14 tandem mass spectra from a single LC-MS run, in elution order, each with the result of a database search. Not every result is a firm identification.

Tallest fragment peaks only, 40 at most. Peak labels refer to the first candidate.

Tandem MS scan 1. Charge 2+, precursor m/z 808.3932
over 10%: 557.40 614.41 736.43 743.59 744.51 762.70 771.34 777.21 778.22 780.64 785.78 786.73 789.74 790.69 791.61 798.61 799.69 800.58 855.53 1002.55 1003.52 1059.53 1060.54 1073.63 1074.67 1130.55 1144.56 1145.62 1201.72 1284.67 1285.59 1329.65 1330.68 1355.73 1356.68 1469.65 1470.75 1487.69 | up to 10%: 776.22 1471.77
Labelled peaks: none made
Peptide call: unknown

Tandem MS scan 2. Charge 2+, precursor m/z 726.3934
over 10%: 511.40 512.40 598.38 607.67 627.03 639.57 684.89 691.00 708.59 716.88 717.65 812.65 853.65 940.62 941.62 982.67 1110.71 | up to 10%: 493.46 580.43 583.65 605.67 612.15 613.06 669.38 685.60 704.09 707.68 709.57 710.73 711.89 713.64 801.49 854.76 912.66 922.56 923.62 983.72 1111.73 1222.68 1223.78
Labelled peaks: 493.46 = y5-H2O, 511.40 = y5, 512.40 = y5 13C, 580.43 = b6-H2O, 598.38 = b6, 605.67 = y11++, 639.57 = y6, 713.64 = b7, 716.88 = precursor-H2O++, 812.65 = b8, 853.65 = y8, 854.76 = y8 13C, 912.66 = a9, 922.56 = b9-H2O, 923.62 = b9-NH3, 940.62 = b9, 941.62 = b9 13C, 982.67 = y9, 983.72 = y9 13C, 1110.71 = y10, 1111.73 = y10 13C
Peptide call: AGIVQEDVQPPGLK isolated at M+1
Certainty: 0.85
Lower-ranked matches: -
Molecular formula: C64H107N17O21 | Protein match: Small integral membrane protein 20 (Smim20, D3Z7Q2)

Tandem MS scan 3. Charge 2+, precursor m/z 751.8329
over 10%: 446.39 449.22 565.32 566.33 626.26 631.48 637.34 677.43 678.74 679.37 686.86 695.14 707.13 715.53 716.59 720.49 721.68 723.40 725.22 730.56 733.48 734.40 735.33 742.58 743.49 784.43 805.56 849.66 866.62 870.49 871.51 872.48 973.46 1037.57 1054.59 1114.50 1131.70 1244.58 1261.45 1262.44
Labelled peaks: 566.33 = y4, 631.48 = y10++, 637.34 = y5, 742.58 = precursor-H2O++, 784.43 = y6, 866.62 = b7, 1114.50 = y9, 1244.58 = y10-NH3, 1261.45 = y10, 1262.44 = y10 13C
Peptide call: IQFNESFAEM(ox)N(deam)R
Certainty: 0.95
Lower-ranked matches: -
Molecular formula: C64H95N17O23S | Protein match: Cytochrome c oxidase subunit 4 isoform 1, mitochondrial (Cox4i1, P19783)

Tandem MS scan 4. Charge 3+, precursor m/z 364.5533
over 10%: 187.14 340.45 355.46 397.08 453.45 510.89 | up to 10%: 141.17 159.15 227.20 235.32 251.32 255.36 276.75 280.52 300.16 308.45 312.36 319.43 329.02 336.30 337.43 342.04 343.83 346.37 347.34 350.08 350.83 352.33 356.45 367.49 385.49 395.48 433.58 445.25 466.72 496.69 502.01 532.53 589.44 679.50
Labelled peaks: 187.14 = b2, 300.16 = b3, 340.45 = y5++, 397.08 = y6++, 445.25 = y3, 453.45 = y7++, 510.89 = y8++, 679.50 = y5
Peptide call: ADLIAYLK(cam)K
Certainty: 0.65
Lower-ranked matches: -

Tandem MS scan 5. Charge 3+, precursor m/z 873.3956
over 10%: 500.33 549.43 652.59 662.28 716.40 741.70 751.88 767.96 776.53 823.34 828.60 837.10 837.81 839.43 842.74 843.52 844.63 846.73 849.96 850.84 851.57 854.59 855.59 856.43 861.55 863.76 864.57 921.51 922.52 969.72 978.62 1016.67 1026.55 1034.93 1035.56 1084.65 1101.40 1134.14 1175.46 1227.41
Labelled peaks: 549.43 = b5, 652.59 = y12++, 662.28 = b6, 716.40 = y13++, 741.70 = b14-H2O++, 751.88 = y14++, 776.53 = b7, 864.57 = y16++, 921.51 = y17++, 978.62 = y18++, 1034.93 = y19++, 1084.65 = y20++, 1101.40 = y10-NH3, 1134.14 = b21-H2O++, 1175.46 = y11
Peptide call: SSFQVLNNPQAQQGC(cam)SC(cam)GSSFSVK isolated at M+1
Certainty: 0.70
Lower-ranked matches: SSFQVLN(deam)NPQAQQGC(cam)SC(cam)GSSFSVK (0.05); SSFQVLNN(deam)PQAQQGC(cam)SC(cam)GSSFSVK (0.05)
Protein match: Iron-sulfur cluster assembly 2 homolog, mitochondrial (Isca2, Q9DCB8)

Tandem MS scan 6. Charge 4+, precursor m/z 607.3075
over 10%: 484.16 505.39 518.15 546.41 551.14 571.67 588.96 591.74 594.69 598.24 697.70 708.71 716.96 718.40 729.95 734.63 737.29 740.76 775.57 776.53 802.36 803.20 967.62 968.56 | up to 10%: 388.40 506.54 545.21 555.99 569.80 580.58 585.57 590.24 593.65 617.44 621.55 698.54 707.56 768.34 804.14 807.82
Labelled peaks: 388.40 = y7++, 505.39 = b9++, 546.41 = y4, 598.24 = b11++, 617.44 = y5, 718.40 = y6, 740.76 = y21-H2O+++, 775.57 = y7, 776.53 = b15++
Peptide call: STEPC(cam)AHLLVSSIGVVGTAEQNR isolated at M+1
Certainty: 0.90
Lower-ranked matches: -
Molecular formula: C101H169N31O36S

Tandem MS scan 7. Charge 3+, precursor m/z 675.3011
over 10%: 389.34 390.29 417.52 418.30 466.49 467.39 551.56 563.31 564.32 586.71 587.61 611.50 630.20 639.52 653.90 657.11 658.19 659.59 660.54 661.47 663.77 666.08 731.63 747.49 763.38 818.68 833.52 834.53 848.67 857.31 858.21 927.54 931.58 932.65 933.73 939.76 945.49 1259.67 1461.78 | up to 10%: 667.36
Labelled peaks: 551.56 = b10-H2O++, 563.31 = y5, 639.52 = b12++, 666.08 = b13-H2O++, 731.63 = b14++, 747.49 = y7, 833.52 = b16++, 834.53 = y8, 848.67 = y17-H2O++, 857.31 = y17++, 927.54 = b8-H2O, 939.76 = b18++, 945.49 = b8, 1259.67 = b12-H2O, 1461.78 = b14
Peptide call: YFDSFGDLSSASAIM(ox)GN(deam)PK
Certainty: 0.85
Lower-ranked matches: -
Molecular formula: C89H130N20O32S

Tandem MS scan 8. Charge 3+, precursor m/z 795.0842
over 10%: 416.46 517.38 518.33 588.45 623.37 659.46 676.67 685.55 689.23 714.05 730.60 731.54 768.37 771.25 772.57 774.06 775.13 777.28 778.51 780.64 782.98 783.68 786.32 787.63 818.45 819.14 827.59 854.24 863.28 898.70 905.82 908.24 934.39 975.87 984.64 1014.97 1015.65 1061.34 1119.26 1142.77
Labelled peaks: 416.46 = y4, 517.38 = y5, 588.45 = y6, 659.46 = y7, 685.55 = b14++, 689.23 = y15++, 714.05 = b15++, 730.60 = y8, 731.54 = y8 13C, 771.25 = b16++, 774.06 = y17++, 780.64 = b7, 818.45 = b17-H2O++, 827.59 = b17++, 854.24 = b18-H2O++, 863.28 = b18++, 898.70 = b19++, 934.39 = b20++, 984.64 = y21++ or b21++, 1119.26 = b24++, 1142.77 = y13
Peptide call: EQASH(cam)LGGAVFSGAGNIAAATGLVK
Certainty: 0.40
Lower-ranked matches: E(cam)QASHLGGAVFSGAGNIAAATGLVK (0.20); (cam)-EQASHLGGAVFSGAGNIAAATGLVK (0.10)
Localization is not certain.

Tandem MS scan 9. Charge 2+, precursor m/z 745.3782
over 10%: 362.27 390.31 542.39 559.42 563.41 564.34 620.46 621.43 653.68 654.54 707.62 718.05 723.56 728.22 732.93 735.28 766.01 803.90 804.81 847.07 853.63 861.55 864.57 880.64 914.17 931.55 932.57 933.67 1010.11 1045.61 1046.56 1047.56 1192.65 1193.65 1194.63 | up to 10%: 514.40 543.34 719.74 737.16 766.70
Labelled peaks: 542.39 = b5-NH3, 559.42 = b5, 620.46 = y4, 653.68 = y10++, 853.63 = b8-NH3, 931.55 = y7, 932.57 = y7 13C, 1045.61 = y8, 1192.65 = y9
Peptide call: LALFNPDVSWD(cam)R
Certainty: 0.65
Lower-ranked matches: LALFNPD(cam)VSWDR (0.05)
Localization is not certain.

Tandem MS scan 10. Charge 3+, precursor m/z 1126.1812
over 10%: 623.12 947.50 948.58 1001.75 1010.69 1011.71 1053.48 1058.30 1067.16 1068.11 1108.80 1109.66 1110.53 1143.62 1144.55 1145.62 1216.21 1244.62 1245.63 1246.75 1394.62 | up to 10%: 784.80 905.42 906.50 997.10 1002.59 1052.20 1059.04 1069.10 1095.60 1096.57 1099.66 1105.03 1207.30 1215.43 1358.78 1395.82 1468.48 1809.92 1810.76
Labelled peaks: 623.12 = y11++, 784.80 = y14++, 905.42 = b16++, 947.50 = y8, 948.58 = y8 13C, 1001.75 = b18-H2O++, 1010.69 = b18++, 1058.30 = b19-H2O++, 1067.16 = b19++, 1108.80 = b20-H2O++, 1143.62 = y10, 1144.55 = y10 13C, 1215.43 = b22++, 1244.62 = y11, 1245.63 = y11 13C, 1468.48 = y25++, 1809.92 = b16, 1810.76 = b16 13C
Peptide call: AAADLMTYC(pam)DAHAC(cam)EDPLITPVPTSENPFR
Certainty: 0.30
Lower-ranked matches: -

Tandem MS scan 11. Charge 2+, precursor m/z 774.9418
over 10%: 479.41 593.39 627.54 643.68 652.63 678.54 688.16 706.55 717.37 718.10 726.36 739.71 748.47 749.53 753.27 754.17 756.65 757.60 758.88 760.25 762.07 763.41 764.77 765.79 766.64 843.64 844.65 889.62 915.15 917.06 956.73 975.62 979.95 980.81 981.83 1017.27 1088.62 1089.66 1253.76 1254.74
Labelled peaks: 593.39 = b6, 627.54 = y12++, 706.55 = b7, 726.36 = y14++, 765.79 = precursor-H2O++, 843.64 = y8, 844.65 = y8 13C, 956.73 = y9, 975.62 = b10, 1088.62 = b11, 1089.66 = b11 13C, 1253.76 = y12, 1254.74 = y12 13C
Peptide call: PPTPAEIPTAIQSVK
Certainty: 0.70
Lower-ranked matches: -

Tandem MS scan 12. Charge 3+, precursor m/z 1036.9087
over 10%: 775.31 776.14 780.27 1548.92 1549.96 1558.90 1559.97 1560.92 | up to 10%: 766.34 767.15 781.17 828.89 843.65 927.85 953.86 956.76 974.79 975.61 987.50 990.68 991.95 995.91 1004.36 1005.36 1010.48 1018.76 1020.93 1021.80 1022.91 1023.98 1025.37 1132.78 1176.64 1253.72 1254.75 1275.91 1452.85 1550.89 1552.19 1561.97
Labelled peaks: 775.31 = y15++, 780.27 = b13++, 843.65 = y8, 956.76 = y9, 990.68 = b8, 1132.78 = b20++, 1253.72 = y12, 1254.75 = y12 13C, 1548.92 = y15, 1549.96 = y15 13C, 1558.90 = b13, 1559.97 = b13 13C
Peptide call: LATFWHYAKVELVPPTPAEIPTAIQSVK isolated at M+2
Certainty: 0.90
Lower-ranked matches: -
Molecular formula: C148H228N34O39 | Protein match: ATP synthase F(0) complex subunit g, mitochondrial (Atp5mg, Q9CPQ8)

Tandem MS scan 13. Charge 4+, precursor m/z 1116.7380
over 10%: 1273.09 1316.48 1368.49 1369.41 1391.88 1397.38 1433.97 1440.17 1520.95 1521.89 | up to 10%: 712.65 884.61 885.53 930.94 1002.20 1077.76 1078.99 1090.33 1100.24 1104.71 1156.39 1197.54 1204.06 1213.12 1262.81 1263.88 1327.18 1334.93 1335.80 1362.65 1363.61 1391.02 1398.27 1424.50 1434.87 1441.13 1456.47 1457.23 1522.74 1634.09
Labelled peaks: 884.61 = b8, 1156.39 = y21++, 1197.54 = y11, 1204.06 = b22-H2O++, 1213.12 = b22++, 1262.81 = b23++, 1327.18 = b24++, 1391.88 = b25++, 1397.38 = b38+++ or b13, 1433.97 = b39-H2O+++ or b39-NH3+++, 1456.47 = b26++, 1520.95 = b27++
Peptide call: SFRPLLGLPDADDDAFEEYSADVEEEEPEADHPQMGVSQQ isolated at M+1
Certainty: 0.50
Lower-ranked matches: SFRPLLGLPDADDDAFEEYSADVEEEEPEADHPQMGVSQ(deam)Q (0.10); SFRPLLGLPDADDDAFEEYSADVEEEEPEADHPQ(deam)MGVSQQ (0.05); SFRPLLGLPDADDDAFEEYSADVEEEEPEADHPQMGVSQQ(deam) (0.05)

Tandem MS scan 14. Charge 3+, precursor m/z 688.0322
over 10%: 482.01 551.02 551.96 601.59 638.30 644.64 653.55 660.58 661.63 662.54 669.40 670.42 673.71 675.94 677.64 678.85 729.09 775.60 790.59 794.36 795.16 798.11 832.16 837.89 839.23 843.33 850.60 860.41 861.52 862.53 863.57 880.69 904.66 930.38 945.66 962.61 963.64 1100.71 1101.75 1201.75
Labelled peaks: 482.01 = b10++, 551.02 = y10++, 601.59 = y11++, 644.64 = b13++, 661.63 = b7, 775.60 = y7, 839.23 = y15++, 861.52 = b9, 880.69 = b17++, 904.66 = y8, 930.38 = b18++, 945.66 = y18++, 962.61 = b10, 963.64 = b10 13C, 1100.71 = y10, 1101.75 = y10 13C, 1201.75 = y11
Peptide call: TAGGVFQSITPVEIDMIVGK
Certainty: 0.90
Lower-ranked matches: -
Molecular formula: C92H152N22O29S | Protein match: Profilin-2 (Pfn2, Q9JJV2)

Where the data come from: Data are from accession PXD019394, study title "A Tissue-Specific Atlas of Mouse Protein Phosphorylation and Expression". In terms of species, the sample is from Mus musculus. The sample: run type: fraction series; material: brain; extract: whole proteome, in-gel tryptic digest; fraction: 12. Enzyme: trypsin. The fragmentation method was CID, and the measurements were made on LTQ Orbitrap. The fragment scans are low resolution (about ±0.5 m/z).